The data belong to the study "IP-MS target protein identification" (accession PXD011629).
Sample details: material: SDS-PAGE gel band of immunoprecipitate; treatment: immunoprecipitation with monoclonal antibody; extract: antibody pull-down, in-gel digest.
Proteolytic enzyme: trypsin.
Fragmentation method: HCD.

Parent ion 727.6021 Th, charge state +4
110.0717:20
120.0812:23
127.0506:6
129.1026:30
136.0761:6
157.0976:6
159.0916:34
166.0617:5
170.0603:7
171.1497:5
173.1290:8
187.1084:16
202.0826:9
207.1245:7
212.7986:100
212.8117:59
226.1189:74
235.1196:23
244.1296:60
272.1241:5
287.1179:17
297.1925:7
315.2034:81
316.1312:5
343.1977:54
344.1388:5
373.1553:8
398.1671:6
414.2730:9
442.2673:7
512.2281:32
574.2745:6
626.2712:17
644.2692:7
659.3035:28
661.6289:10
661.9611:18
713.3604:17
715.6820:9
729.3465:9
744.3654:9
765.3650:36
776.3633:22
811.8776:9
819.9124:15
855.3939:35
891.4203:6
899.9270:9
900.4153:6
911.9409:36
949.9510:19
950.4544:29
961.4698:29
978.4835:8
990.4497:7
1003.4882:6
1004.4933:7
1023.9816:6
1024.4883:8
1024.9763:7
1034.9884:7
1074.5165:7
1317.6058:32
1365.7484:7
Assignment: VSGVVGDPQM[Oxidation]VLSAPHPGLSEAHNPAGHM
Probability: 99%
Could also be: n/a
Chemical formula: C124H195N37O40S2 | Calculated monoisotopic mass: 2906.3803 Da | Explained intensity: 58% | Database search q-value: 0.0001 | Stretches of unproven order: V1-S2, G6-D7, P8-Q9, P15-H16, P17-H23, P25-A26, H28-M29
Assigned peaks: imm H (110.07), GV-CO internal (129.10), GV internal (157.10), b2 (187.11), PH-CO internal (207.12), b3-H2O (226.12), PH internal (235.12), b3 (244.13), VGD internal (272.12), y2 (287.12), a4 (315.20), b4 (343.20), y3 (344.14), PQM[Oxidation] internal (373.16), GDPQ internal (398.17), a5 (414.27), b5 (442.27), y5 (512.23), y6 (626.27), y13 2+ (659.30), y22 3+ (765.37), y15 2+ (776.36), y16 2+ (811.88), y17 2+ (855.39), y18 2+ (911.94), y19 2+ (961.47), y20 2+ (1034.99), y13 (1317.61)